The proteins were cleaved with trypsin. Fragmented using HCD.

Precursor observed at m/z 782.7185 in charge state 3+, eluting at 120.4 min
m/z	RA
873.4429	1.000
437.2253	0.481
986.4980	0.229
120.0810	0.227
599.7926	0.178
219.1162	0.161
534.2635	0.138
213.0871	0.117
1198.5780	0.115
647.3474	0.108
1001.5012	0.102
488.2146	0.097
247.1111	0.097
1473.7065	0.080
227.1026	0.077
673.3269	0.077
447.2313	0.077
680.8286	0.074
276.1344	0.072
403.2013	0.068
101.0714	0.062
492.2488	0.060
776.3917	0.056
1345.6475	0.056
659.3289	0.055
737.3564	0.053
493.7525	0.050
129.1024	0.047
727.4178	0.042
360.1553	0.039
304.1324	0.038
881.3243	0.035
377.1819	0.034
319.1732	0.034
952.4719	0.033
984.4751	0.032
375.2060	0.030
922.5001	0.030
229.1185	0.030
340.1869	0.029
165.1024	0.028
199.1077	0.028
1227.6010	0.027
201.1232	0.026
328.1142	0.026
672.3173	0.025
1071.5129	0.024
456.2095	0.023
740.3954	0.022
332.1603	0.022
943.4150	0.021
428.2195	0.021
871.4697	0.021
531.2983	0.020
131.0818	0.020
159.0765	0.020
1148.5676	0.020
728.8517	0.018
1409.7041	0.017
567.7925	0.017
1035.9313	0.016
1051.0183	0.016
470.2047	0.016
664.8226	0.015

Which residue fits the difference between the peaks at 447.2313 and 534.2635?
Difference 87.0322, in line with serine (S) (residue mass 87.0320).

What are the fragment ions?
319.1732 is y3 +GSR | 447.2313 is y5 +GA | 534.2635 is y6 +S | 647.3474 is y7 +L | 776.3917 is y8 +E | 873.4429 is y9 +P | 437.2253 is y9 2+ | 1001.5012 is y10 +Q | 1148.5676 is y11 +F | 680.8286 is y13 2+ +PD | 247.1111 is b2 +M[Oxidation]V | 304.1324 is b3 +G | 403.2013 is b4 +V | 531.2983 is b5 +K | 727.4178 is b7 +PV | 871.4697 is b9 +GS | 986.4980 is b10 +D | 493.7525 is b10 2+ | 1198.5780 is b12 +PD | 599.7926 is b12 2+ | 1345.6475 is b13 +F | 673.3269 is b13 2+ | 1473.7065 is b14 +Q | 737.3564 is b14 2+ | 428.2195 is y9-H2O 2+ | 984.4751 is y10-NH3 | 492.2488 is y10-H2O 2+ | 672.3173 is y13-NH3 2+ | 922.5001 is b10-CH4SO | 1409.7041 is b14-CH4SO | 219.1162 is a2 | 276.1344 is a3 | 375.2060 is a4 | 199.1077 is int. PE-CO | 201.1232 is int. LS | 213.0871 is int. DP | 227.1026 is int. PE | 328.1142 is int. DPD | 340.1869 is int. PEL | 360.1553 is int. PDF | 456.2095 is int. PVGSD | 488.2146 is int. PDFQ | 101.0714 is immonium Q | 120.0810 is immonium F

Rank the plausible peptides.
M[Oxidation]VGVKPVGSDPDFQPELSGAGSR - 0.99